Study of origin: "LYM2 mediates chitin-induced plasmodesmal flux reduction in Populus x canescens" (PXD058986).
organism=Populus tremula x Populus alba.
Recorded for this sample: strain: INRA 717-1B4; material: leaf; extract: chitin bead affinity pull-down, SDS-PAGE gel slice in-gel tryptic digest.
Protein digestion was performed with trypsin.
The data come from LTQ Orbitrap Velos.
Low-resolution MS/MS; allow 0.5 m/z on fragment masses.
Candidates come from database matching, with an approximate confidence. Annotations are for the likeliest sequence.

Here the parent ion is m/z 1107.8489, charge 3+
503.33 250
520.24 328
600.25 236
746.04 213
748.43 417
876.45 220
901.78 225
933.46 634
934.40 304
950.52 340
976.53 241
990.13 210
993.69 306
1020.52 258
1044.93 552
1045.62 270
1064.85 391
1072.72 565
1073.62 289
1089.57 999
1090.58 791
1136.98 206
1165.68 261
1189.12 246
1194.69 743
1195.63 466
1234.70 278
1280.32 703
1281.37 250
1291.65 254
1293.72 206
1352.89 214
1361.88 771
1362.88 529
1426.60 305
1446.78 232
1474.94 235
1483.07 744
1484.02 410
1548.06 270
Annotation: 520.24 y5 | 748.43 y7 | 876.45 y8 | 933.46 y9 | 1020.52 y10 | 1194.69 y12 | 1293.72 y13 | 901.78 y17++ | 1072.72 y20++ | 1136.98 y21++ | 1280.32 y23++ | 1361.88 y24++ | 1483.07 y26++ | 600.25 b5 | 1291.65 b10 | 950.52 b15++ | 1064.85 b17++ | 503.33 y5-NH3 | 1089.57 y11-H2O | 1352.89 y24-H2O++ | 934.40 y9 iso1 | 1090.58 y11-H2O iso1 | 1195.63 y12 iso1
Peptide candidates:
1. DIENQYE(cam)TQITQIEHEVSSSGQEVQSSAK, probability 0.35
2. DIENQYETQITQIEH(cam)EVSSSGQEVQSSAK, probability 0.20
3. DIENQYETQITQIE(cam)HEVSSSGQEVQSSAK, probability 0.15
4. DIENQYETQITQIEHE(cam)VSSSGQEVQSSAK, probability 0.05
The peaks do not settle the modification site.
Precursor neutral mass: 3320.525 Da